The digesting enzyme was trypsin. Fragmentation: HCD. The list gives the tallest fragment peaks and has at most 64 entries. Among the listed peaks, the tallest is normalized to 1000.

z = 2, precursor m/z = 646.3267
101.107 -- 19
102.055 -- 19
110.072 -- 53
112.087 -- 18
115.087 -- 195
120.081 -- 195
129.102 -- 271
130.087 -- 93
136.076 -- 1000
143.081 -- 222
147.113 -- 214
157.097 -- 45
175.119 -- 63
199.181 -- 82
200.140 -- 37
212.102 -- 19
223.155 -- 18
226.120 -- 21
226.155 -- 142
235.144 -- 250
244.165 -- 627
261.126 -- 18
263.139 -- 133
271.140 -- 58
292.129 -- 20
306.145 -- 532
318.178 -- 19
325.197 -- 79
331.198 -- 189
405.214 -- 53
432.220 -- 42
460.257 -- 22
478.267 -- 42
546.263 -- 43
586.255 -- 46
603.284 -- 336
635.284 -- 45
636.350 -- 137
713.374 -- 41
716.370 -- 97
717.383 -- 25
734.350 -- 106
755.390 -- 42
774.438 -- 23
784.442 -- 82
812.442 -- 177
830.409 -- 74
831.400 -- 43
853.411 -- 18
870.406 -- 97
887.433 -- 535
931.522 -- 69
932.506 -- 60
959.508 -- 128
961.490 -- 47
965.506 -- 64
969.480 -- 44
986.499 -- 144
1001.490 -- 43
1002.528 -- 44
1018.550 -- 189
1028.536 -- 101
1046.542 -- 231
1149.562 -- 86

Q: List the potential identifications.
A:
- (carb)-VYVGNLGNNGNK (0.99)

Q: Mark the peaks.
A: 147.113 [y1], 318.178 [y3], 432.220 [y4], 546.263 [y5], 603.284 [y6], 716.370 [y7], 830.409 [y8], 887.433 [y9], 986.499 [y10], 1149.562 [y11], 143.081 [b1], 306.145 [b2], 405.214 [b3], 129.102 [y1-H2O], 130.087 [y1-NH3], 586.255 [y6-NH3], 870.406 [y9-NH3], 969.480 [y10-NH3], 115.087 [a1], 157.097 [int VG], 235.144 [int YV-CO], 263.139 [int YV], 271.140 [int VGN], 101.107 [imm K], 136.076 [imm Y]

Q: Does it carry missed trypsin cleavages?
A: No.

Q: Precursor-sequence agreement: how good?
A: With a calculated m/z of 646.3231, the error comes to +5.6 ppm.

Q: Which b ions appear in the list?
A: b1, b2 and b3.